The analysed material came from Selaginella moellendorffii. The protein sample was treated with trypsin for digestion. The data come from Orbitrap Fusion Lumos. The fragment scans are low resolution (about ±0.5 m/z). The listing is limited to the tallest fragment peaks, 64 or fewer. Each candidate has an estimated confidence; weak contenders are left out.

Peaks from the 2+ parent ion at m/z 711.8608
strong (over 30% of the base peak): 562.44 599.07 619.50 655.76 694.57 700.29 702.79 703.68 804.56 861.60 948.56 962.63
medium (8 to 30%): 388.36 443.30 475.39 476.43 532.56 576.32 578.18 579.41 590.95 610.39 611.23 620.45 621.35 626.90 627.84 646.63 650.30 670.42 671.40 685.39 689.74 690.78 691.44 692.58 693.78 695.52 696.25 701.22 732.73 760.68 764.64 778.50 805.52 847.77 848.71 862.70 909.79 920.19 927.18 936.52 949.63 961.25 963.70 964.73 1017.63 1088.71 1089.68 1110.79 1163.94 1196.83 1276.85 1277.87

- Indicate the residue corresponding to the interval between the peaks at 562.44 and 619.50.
  That is a gap of 57.06, so it matches glycine (G) (residue mass 57.02).

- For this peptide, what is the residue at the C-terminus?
  Lysine [K].

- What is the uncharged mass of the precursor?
  1421.707 Da, which is the difference m/z − 1.00728 multiplied by 2.

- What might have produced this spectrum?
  {"(+42.01)-AISFDDLGSSAGLK": "firm"}

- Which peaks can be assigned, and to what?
  702.79 parent-H2O++
619.50 y7+
562.44 y6+
655.76 y13++
804.56 b7+
962.63 y10+
861.60 b8+
599.07 y12++
948.56 b9+
691.44 b6+
805.52 b7+ iso1
1276.85 b13+
576.32 b5+
620.45 y7+ iso1
963.70 y10+ iso1
1088.71 b11-H2O+
1017.63 b10-H2O+
388.36 y4+
443.30 b4-H2O+
1089.68 b11-H2O+ iso1
475.39 y5+
1196.83 y12+
949.63 b9+ iso1

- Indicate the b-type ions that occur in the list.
  b5, b6, b7, b8, b9 and b13.

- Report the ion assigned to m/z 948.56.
  m/z 948.56 = b9+; the first 9 residues (AISFDDLGS), charge 1+.

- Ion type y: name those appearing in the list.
  y4, y5, y6, y7, y10, y12 and y13.